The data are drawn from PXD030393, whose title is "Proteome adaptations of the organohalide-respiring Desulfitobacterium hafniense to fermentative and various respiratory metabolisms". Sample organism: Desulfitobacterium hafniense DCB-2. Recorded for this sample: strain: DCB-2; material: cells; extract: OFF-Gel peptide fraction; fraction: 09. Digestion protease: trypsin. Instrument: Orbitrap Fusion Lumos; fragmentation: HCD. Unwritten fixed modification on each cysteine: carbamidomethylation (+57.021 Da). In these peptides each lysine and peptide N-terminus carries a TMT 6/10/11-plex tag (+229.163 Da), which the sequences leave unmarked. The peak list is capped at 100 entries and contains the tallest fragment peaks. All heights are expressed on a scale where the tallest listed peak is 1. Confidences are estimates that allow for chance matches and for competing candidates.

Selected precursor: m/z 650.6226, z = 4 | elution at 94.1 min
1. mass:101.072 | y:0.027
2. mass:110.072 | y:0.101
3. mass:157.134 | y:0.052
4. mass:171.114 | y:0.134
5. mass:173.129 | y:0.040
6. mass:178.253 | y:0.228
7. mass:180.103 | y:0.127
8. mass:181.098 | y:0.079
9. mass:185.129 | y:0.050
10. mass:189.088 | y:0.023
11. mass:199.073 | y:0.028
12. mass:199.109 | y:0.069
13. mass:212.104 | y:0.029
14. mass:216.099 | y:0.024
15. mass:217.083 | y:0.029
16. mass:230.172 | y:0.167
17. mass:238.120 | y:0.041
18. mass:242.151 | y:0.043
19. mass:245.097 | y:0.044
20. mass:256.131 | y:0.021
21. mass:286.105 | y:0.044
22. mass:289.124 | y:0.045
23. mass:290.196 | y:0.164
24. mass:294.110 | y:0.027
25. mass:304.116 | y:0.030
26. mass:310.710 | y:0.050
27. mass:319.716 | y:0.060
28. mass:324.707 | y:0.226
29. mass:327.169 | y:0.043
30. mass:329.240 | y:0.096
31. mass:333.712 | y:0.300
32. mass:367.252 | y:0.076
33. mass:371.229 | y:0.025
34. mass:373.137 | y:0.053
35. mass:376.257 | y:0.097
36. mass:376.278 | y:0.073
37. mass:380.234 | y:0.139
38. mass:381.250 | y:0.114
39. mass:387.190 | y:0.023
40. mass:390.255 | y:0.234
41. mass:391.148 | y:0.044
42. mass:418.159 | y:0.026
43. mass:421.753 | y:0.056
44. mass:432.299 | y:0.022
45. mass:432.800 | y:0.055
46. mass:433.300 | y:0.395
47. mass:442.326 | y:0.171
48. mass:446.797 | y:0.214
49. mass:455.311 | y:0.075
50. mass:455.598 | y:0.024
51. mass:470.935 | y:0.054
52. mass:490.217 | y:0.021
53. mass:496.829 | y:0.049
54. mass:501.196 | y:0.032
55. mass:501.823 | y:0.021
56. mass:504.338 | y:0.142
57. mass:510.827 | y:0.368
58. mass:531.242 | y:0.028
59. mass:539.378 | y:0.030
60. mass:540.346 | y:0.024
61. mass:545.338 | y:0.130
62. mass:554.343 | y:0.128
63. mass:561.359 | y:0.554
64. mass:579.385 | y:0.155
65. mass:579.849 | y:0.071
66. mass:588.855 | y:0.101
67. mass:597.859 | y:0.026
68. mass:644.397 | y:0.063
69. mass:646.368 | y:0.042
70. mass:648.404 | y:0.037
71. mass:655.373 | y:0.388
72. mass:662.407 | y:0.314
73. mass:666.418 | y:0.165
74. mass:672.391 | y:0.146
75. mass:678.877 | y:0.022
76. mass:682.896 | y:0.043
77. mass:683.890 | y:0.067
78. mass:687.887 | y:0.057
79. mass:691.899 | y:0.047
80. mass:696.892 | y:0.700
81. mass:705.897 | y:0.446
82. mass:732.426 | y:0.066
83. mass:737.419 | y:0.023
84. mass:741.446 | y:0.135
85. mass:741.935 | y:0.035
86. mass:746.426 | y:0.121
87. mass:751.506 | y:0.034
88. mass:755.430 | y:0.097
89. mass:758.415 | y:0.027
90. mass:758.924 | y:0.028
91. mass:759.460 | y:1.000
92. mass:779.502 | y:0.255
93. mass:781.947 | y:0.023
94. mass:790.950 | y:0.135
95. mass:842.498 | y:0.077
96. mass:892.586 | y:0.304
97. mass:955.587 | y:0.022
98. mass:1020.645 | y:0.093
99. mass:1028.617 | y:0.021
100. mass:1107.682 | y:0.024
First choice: VIHSLLQSSDTVAIM[Oxidation]PTGAGK
How sure: secure, 99%
Mods: oxidation on M15 | Chemical formula: C108[13C]8H197N27[15N]2O35S | Theoretical neutral mass: 2598.4457 Da | Precursor error: +6.0 ppm | Source protein: DNA helicase RecQ (Dhaf_2928, B8FYM8) | Protein positions: 25-45 | Protein's organism: Desulfitobacterium hafniense | Precursor neutral mass: 2598.461 Da
Explained peaks:
376.278 y1
433.300 y2
504.338 y3
561.359 y4
662.407 y5
759.460 y6
380.234 y6 2+
329.240 b1
442.326 b2
579.385 b3
290.196 b3 2+
666.418 b4
333.712 b4 2+
779.502 b5
390.255 b5 2+
892.586 b6
446.797 b6 2+
1020.645 b7
510.827 b7 2+
1107.682 b8
554.343 b8 2+
597.859 b9 2+
655.373 b10 2+
705.897 b11 2+
755.430 b12 2+
790.950 b13 2+
644.397 y5-H2O
741.446 y6-H2O
371.229 y6-H2O 2+
842.498 y7-CH4SO
955.587 y8-CH4SO
648.404 b4-H2O
324.707 b4-H2O 2+
381.250 b5-H2O 2+
501.823 b7-H2O 2+
545.338 b8-H2O 2+
588.855 b9-H2O 2+
696.892 b11-H2O 2+
746.426 b12-H2O 2+
781.947 b13-H2O 2+
751.506 a5
646.368 p-NH3 4+
157.134 int. AI-CO
171.114 int. VA
181.098 int. PT-H2O
185.129 int. AI
189.088 int. DT-CO
199.073 int. DT-H2O
199.109 int. PT
216.099 int. QS
217.083 int. DT
238.120 int. PTG-H2O
242.151 int. LQ
245.097 int. M[Oxidation]P
256.131 int. PTG
286.105 int. SDT-H2O
304.116 int. SDT
327.169 int. PTGA
387.190 int. DTVA
391.148 int. SSDT
418.159 int. QSSD
101.072 Imm-Q
110.072 Imm-H
230.172 whole tag